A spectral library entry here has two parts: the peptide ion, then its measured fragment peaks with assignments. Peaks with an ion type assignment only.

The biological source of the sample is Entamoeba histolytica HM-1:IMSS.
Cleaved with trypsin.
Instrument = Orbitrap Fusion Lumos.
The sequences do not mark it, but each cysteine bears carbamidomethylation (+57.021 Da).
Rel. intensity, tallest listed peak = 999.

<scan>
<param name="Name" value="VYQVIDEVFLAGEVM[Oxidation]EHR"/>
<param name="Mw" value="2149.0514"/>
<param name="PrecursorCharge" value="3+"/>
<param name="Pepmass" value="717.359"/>
<peak_mz>175.12 235.14 263.14 312.18 391.20 472.26 490.27 588.26 602.79 687.32 700.37 809.39 816.37 873.39 880.43 944.42 993.51 1057.51 1140.58 1204.58 1303.65</peak_mz>
<h>402 990 330 173 555 179 155 157 130 148 168 599 166 657 519 999 279 464 345 528 146</h>
<ion>"y1" "a2" "b2" "y2" "b3" "b4-18" "b4" "y4" "y10(2+)" "y5" "b6-18" "y7-64" "y6" "y7" "y15(2+)" "y8" "y9-64" "y9" "y10-64" "y10" "y11"</ion>
</scan>
Estimated confidence: almost certain

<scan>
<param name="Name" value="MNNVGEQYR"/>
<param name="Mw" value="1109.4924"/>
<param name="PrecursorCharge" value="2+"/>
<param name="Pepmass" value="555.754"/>
<peak_mz>136.08 158.09 175.12 186.12 214.12 218.10 229.06 229.09 246.09 315.13 321.16 332.14 338.18 343.11 360.13 431.21 442.18 459.20 466.24 595.28 634.29 635.28 652.30 751.37 848.39 865.41 962.43 979.46</peak_mz>
<h>54 31 155 87 16 42 99 128 343 21 37 18 44 67 191 44 20 25 129 86 39 38 999 283 80 415 91 169</h>
<ion>"immonium Y" "y1-17" "y1" "internal-NV-28" "internal-NV" "a2" "b2-17" "internal-NN" "b2" "internal-GEQ" "y2-17" "a3" "y2" "b3-17" "b3" "a4" "b4-17" "b4" "y3" "y4" "y5-18" "y5-17" "y5" "y6" "y7-17" "y7" "y8-17" "y8"</ion>
</scan>
Estimated confidence: almost certain

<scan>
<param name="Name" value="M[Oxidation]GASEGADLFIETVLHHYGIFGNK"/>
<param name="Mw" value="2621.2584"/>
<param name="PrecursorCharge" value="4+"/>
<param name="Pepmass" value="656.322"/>
<peak_mz>189.09 199.07 201.12 205.06 212.10 215.14 216.10 217.08 229.12 243.13 244.13 251.15 261.16 274.10 276.10 312.16 318.18 326.17 330.16 344.18 363.13 443.25 465.25 468.24 474.17 492.18 531.19 536.77 549.20 556.24 593.31 602.22 620.23 635.35 642.85 643.35 671.26 693.37 717.25 735.26 748.88 757.89 784.35 798.41 805.43 814.43 820.35 830.33 848.34 878.96 887.97 931.41 935.47 977.40 995.41 1066.05 1072.53 1185.62 1284.69 1385.73 1514.77</peak_mz>
<h>71 94 365 366 84 164 229 112 333 193 115 89 263 73 315 121 276 76 72 71 105 85 299 68 79 131 87 251 129 68 205 71 95 267 130 132 214 551 113 954 367 999 167 293 111 933 75 192 354 71 549 89 569 79 145 68 450 269 67 86 75</h>
<ion>"internal-SE-28" "internal-SE-18" "internal-TV" "b2" "b3-64" "internal-IE-28" "internal-GAS" "internal-SE" "internal-DL" "internal-IE" "y2-17" "internal-LH" "y2" "internal-SEG" "b3" "internal-ETV-18" "y3" "internal-IET-18" "internal-ETV" "internal-IET" "b4" "internal-IETV" "y4" "y8(2+)" "b5-18" "b5" "b6-18" "y9(2+)" "b6" "b7-64" "y10(2+)" "b7-18" "b7" "y6" "y11(2+)" "y11(2+) iso1" "b8-64" "y12(2+)" "b8-18" "b8" "y13-18(2+)" "y13(2+)" "b9-64" "y7" "y14-18(2+)" "y14(2+)" "a9" "b9-18" "b9" "y15-18(2+)" "y15(2+)" "b10-64" "y8" "b10-18" "b10" "y19(2+)" "y9" "y10" "y11" "y12" "y13"</ion>
</scan>
Estimated confidence: almost certain